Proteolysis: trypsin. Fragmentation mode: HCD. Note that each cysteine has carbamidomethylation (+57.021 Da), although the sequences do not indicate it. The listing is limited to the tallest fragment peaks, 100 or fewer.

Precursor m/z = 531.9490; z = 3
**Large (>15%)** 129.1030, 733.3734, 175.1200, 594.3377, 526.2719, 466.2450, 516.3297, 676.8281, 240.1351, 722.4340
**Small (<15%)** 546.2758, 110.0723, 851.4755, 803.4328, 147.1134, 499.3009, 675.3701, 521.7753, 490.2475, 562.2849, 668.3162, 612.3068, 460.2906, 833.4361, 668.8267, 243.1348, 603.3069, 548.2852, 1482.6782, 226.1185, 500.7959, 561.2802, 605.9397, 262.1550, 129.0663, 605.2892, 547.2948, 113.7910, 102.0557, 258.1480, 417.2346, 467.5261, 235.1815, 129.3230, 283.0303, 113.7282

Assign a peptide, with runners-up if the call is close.
KLEENEEKKQYR (firm, 99%)

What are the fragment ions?
102.0557 imm E, 175.1200 y1, 417.2346 y6-H2O^2+, 466.2450 y3, 526.2719 p-NH3^3+, 594.3377 y4, 603.3069 y9-H2O^2+, 612.3068 y9^2+, 668.3162 y10-NH3^2+, 676.8281 y10^2+, 722.4340 y5, 733.3734 y11^2+, 851.4755 y6

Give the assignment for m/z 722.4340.
m/z 722.4340 is due to y5, that is, the last 5 residues (KKQYR), charge 1+.

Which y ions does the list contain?
y1, y3, y4, y5, y6, y9, y10 and y11.

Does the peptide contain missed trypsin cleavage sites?
Number missed: 3, directly after K1, K8 and K9.

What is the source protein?
FERM domain-containing protein 6 (FRMD6, Q96NE9), residues 336 to 347.